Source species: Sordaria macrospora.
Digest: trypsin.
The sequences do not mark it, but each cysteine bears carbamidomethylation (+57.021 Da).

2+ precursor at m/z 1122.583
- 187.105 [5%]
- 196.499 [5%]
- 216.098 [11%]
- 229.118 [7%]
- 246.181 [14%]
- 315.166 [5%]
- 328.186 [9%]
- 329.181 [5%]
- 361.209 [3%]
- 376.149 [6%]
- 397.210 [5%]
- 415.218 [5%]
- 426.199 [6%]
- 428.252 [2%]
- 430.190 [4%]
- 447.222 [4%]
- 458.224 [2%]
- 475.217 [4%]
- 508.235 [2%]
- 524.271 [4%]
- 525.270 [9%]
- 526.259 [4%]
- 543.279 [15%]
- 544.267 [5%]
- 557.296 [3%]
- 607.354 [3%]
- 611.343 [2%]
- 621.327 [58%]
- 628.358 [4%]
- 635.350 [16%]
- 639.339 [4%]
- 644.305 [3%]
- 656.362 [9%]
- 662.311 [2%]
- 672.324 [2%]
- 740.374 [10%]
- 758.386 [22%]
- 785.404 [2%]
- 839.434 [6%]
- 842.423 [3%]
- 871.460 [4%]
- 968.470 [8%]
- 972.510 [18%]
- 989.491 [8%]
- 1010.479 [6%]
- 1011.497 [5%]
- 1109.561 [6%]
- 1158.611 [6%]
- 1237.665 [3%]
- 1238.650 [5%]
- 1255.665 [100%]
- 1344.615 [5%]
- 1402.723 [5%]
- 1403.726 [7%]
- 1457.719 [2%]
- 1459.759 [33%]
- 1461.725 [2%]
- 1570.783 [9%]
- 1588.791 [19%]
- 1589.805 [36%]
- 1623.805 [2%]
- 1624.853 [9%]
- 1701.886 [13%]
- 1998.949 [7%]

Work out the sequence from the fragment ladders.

Precursor (2+) at m/z 1122.583: neutral mass 2243.151 Da.

y series, read from the C-terminus, beginning at water plus a proton (19.018):
y2 246.181: +227.163 = a gap, perhaps K + V
y3 361.209: +115.028 = D
y4 524.271: +163.062 = Y
y5 621.327: +97.056 = P
y6 758.386: +137.059 = H
y7 871.460: +113.074 = L/I
y8 972.510: +101.050 = T
y10 1158.611: +186.101 = a gap, perhaps S + V
y11 1255.665: +97.054 = P
y12 1402.723: +147.058 = F
y13 1459.759: +57.036 = G
y14 1588.791: +129.032 = E
y15 1701.886: +113.095 = L/I
Last y ion to whole peptide (MH+): 542.27 = a gap that this step does not resolve

b ions: N-terminus first, starting mass one proton (1.007):
b2 229.118: +228.111 = a gap, perhaps D + L/I, or E + V, or M + P
b3 328.186: +99.068 = V
b4 415.218: +87.032 = S
b5 543.279: +128.061 = Q
b6 656.362: +113.083 = L/I
b7 785.404: +129.042 = E
b8 842.423: +57.019 = G
b9 989.491: +147.068 = F

What the steps support is <gap 228.111>VSQLEGFP<gap 186.101>TLHPYD<gap 227.163>; they leave the rest open. Each L may be isoleucine.

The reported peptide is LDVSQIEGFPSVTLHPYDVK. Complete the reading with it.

The gap of 228.111 is LD, calculated 228.111.
The gap of 186.101 is SV, calculated 186.100.
The gap of 227.163 is VK, calculated 227.163.
Its calculated mass is 2243.147 Da, and the precursor gives 2243.151.

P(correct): 0.99
Identified fragments: 246.181 (y2+), 361.209 (y3+), 524.271 (y4+), 621.327 (y5+), 758.386 (y6+), 871.460 (y7+), 972.510 (y8+), 1158.611 (y10+), 1255.665 (y11+), 1402.723 (y12+), 1459.759 (y13+), 1588.791 (y14+), 1701.886 (y15+), 229.118 (b2+), 328.186 (b3+), 415.218 (b4+), 543.279 (b5+), 656.362 (b6+), 785.404 (b7+), 842.423 (b8+), 989.491 (b9+), 1998.949 (b18+), 740.374 (y6-H2O+), 1237.665 (y11-H2O+), 1238.650 (y11-NH3+), 1570.783 (y14-H2O+), 397.210 (b4-H2O+), 525.270 (b5-H2O+), 526.259 (b5-NH3+), 639.339 (b6-NH3+), 216.098 (internal SQ), 315.166 (internal VSQ), 329.181 (internal SQI), 376.149 (internal PYD), 428.252 (internal VSQI), 430.190 (internal DVSQ), 447.222 (internal IEGF), 458.224 (internal SQIE), 475.217 (internal PYDV), 635.350 (internal PSVTLH), 1403.726 (y12+ M+1), 1589.805 (y14+ M+1)